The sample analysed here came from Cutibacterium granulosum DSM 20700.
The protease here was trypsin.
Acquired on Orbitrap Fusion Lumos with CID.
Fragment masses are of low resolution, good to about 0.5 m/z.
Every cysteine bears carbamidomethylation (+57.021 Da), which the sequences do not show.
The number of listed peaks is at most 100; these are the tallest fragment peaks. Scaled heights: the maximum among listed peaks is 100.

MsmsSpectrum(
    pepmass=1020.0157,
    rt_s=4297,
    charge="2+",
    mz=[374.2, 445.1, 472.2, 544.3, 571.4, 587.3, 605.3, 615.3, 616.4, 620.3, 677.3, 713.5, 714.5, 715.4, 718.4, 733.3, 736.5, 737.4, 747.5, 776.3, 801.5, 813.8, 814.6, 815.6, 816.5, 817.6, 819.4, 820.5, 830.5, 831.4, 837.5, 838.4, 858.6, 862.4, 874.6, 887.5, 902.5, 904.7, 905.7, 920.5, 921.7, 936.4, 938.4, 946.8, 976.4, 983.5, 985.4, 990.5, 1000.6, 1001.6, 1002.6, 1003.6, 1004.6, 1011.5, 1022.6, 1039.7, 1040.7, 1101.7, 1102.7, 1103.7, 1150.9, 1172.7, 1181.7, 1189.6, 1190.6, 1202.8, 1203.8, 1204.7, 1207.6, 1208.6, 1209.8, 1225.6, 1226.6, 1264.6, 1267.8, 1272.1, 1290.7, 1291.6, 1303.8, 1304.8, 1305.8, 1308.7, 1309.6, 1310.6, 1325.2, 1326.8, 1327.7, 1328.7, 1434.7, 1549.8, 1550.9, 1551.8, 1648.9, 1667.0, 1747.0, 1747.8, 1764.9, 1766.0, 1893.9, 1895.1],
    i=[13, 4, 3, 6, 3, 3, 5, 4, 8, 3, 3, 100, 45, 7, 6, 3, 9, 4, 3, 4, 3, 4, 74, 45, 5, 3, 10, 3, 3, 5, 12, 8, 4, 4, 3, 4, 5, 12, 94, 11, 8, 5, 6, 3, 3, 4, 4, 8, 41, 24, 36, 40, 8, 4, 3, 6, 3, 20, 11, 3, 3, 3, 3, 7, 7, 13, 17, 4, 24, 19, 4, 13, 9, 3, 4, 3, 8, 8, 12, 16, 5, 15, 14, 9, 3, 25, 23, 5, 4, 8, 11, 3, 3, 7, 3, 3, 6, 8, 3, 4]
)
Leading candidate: GATFIDMTTTWTPELVQK, almost certain
Mods: none | Intensity explained: 68% | Bond coverage: 12 of 17 | Protein: Purine nucleoside phosphorylase (L860_02205, A0A9X5R3X9) | Position in protein: 151-168 | Measured neutral mass: 2038.017 Da
Identified fragments:
  713.5 y6
  905.7 y15 2+
  814.6 y7
  815.6 y7 13C
  714.5 y6 13C
  1000.6 y8
  1326.8 b12
  1001.6 y8 13C
  1207.6 b11-H2O
  1327.7 b12 13C
  1101.7 y9
  1208.6 b11-H2O 13C
  1308.7 b12-H2O
  1309.6 b12-H2O 13C
  374.2 y3
  1225.6 b11
  1202.8 y10
  1303.8 y11
  837.5 b8
  1102.7 y9 13C
  920.5 b9-H2O
  819.4 b8-H2O
  736.5 b7
  1226.6 b11 13C
  616.4 y5
  921.7 b9-H2O 13C
  1549.8 y13
  1766.0 b16 13C
  838.4 b8 13C
  938.4 b9
  1039.7 b10
  718.4 b7-H2O
  1764.9 b16
  605.3 b6
  1434.7 y12
  737.4 b7 13C
  983.5 y8-NH3
  587.3 b6-H2O
  1747.8 b16-H2O 13C
  1040.7 b10 13C
  1747.0 b16-H2O